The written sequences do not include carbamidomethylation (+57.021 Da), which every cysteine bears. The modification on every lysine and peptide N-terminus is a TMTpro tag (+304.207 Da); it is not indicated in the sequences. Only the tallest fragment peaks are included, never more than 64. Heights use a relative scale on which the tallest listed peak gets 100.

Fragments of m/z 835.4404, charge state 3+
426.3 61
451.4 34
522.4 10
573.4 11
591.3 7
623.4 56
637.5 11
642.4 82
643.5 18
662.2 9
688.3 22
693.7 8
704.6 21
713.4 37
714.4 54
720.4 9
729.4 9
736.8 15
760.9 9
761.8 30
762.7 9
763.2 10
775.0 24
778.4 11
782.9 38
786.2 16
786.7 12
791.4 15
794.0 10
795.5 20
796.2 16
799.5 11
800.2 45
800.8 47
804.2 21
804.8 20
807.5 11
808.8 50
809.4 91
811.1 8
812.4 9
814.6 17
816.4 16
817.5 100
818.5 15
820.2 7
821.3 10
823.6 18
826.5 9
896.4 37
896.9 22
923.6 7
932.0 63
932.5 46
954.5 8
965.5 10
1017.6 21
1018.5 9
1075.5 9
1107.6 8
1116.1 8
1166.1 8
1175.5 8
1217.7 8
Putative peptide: TTLLNAVAEDCADLAPDGVVR
Posterior probability: 90%
Chemical formula: C100[13C]7H179N27[15N]2O37S
Calculated mass: 2503.2913 Da
Intensity explained: 22%
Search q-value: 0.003
Protein's organism: Streptomyces formicae
Measured neutral mass: 2503.299 Da
Order taken from the database: T1-A6, A8-E9, D10-D13, P16-V19
Peak assignments: [(642.4, "y(6)"), (713.4, "y(7)"), (826.5, "y(8)"), (794.0, "y(15)(2+)"), (1017.6, "b(7)"), (1217.7, "b(9)"), (896.4, "b(14)(2+)"), (932.0, "b(15)(2+)"), (1116.1, "b(19)(2+)"), (1166.1, "b(20)(2+)"), (820.2, "y(16)-18(2+)"), (643.5, "y(6) isotope"), (1018.5, "b(7) isotope")]

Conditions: Sampled organism(s): Streptomyces formicae. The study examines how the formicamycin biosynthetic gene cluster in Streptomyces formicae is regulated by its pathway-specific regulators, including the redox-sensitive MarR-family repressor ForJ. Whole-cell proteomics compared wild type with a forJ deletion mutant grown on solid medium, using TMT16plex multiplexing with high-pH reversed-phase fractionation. Experimental condition: material: whole-cell biomass; medium: SFM agar; time: 5 days growth. Enzyme used for proteolysis: trypsin. The instrument was Orbitrap Eclipse, and the fragmentation method was CID. Fragments were measured at unit resolution, so match them within 0.5 m/z.